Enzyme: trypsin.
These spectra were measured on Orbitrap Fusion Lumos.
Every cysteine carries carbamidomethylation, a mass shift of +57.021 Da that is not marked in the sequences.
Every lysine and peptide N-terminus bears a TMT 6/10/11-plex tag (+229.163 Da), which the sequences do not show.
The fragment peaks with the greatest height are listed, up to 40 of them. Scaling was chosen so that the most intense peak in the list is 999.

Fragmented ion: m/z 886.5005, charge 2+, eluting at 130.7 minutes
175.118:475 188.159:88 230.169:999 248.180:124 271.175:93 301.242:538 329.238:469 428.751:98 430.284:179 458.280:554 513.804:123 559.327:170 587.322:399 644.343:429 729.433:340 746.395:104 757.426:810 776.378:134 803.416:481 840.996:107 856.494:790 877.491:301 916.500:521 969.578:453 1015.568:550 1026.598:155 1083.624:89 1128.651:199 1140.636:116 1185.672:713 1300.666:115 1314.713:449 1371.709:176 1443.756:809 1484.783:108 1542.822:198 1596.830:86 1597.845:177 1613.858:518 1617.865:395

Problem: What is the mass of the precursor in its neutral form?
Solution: Taking the proton mass 1.00728 off the m/z and then multiplying by 2 gives 1770.986 Da.

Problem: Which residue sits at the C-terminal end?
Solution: It is arginine (R).

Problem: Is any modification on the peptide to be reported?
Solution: Negative.

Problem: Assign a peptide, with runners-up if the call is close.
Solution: VEEGIVLGGGCALLR - 99%

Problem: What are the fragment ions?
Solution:
ion	m/z
y(1)+	175.118
cleaved tag	230.169
y(2)-NH3+	271.175
a(1)+	301.242
b(1)+	329.238
a(2)+	430.284
b(2)+	458.280
a(3)+	559.327
b(3)+	587.322
b(4)+	644.343
a(5)+	729.433
y(7)+	746.395
b(5)+	757.426
y(8)+	803.416
b(6)+	856.494
parent-H2O++	877.491
y(9)+	916.500
b(7)+	969.578
y(10)+	1015.568
b(8)+	1026.598
b(9)+	1083.624
y(11)+	1128.651
b(10)+	1140.636
y(12)+	1185.672
b(11)+	1300.666
y(13)+	1314.713
b(12)+	1371.709
y(14)+	1443.756
b(13)+	1484.783

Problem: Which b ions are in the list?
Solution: b1, b2, b3, b4, b5, b6, b7, b8, b9, b10, b11, b12 and b13.

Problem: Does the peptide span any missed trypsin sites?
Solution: No missed cleavages.

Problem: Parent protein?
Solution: 60 kDa heat shock protein, mitochondrial (A0ABI7YC12), residues 422 to 436.